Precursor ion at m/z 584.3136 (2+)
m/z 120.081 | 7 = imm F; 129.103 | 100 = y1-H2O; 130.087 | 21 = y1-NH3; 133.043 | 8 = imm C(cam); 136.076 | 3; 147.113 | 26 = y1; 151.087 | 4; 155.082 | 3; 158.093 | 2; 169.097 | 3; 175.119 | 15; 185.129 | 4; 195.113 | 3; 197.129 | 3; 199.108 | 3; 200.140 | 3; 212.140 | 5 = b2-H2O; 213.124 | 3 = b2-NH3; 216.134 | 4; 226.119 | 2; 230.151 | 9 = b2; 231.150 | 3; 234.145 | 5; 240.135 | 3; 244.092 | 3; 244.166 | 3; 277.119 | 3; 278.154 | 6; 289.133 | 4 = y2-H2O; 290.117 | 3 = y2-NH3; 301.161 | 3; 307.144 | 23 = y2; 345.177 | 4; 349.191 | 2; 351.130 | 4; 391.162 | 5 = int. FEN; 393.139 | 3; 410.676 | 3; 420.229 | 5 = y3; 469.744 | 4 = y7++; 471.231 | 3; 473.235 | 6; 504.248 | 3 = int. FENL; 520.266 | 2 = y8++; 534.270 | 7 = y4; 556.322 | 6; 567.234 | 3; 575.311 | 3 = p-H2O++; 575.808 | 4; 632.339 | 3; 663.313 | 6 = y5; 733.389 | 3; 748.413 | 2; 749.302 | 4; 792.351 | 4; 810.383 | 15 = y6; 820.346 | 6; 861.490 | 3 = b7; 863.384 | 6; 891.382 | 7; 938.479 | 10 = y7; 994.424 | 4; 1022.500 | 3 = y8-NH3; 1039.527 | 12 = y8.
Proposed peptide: KTKFENLC[+57.0215]K
Certainty: very high, 99%
Modified residues: carbamidomethylation on C8
Elemental formula: C51H86N14O15S
Explained intensity: 65%
Bond coverage: 8 of 8
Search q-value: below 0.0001
Measured neutral mass: 1166.613 Da

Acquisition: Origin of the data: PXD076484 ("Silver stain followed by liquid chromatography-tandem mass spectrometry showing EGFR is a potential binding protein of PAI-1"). Sample from Homo sapiens. The proteins were cleaved with trypsin. The peptide ions were fragmented by HCD; the mass spectrometer was Q Exactive Plus.